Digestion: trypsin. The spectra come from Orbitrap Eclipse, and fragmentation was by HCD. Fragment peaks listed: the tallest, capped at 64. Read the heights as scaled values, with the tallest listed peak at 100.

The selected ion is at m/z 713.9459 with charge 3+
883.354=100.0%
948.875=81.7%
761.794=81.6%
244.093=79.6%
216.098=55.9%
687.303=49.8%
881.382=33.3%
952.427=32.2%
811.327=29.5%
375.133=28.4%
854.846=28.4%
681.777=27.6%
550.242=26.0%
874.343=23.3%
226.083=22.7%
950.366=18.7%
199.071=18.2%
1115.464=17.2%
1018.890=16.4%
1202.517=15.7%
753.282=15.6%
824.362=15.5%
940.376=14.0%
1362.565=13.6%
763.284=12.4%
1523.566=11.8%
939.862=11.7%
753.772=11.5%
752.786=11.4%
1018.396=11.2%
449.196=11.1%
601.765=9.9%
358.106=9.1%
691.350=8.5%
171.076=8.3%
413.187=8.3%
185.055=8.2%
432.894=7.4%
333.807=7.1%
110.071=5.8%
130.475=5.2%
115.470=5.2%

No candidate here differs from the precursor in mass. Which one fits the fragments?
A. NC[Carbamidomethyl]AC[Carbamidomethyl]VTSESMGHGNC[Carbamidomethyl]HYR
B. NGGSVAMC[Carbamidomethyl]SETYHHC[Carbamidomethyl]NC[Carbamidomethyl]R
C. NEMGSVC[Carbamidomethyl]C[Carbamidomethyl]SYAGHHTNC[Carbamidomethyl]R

NEMGSVC[Carbamidomethyl]C[Carbamidomethyl]SYAGHHTNC[Carbamidomethyl]R, option C. b and y ion matches: 1 for A, 3 for B and 16 for C.

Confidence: 99%
Peak assignments: 110.071 immonium H; 216.098 a2; 226.083 b2-H2O; 244.093 b2; 358.106 b3-NH3; 375.133 b3; 449.196 y3; 550.242 y4; 601.765 y10²⁺; 681.777 y11²⁺; 687.303 y5; 752.786 y12-H2O²⁺; 753.282 y12-NH3²⁺; 761.794 y12²⁺; 811.327 y13²⁺; 824.362 y6; 854.846 y14²⁺; 874.343 y15-H2O²⁺; 881.382 y7; 883.354 y15²⁺; 939.862 y16-H2O²⁺; 948.875 y16²⁺; 952.427 y8; 1202.517 y10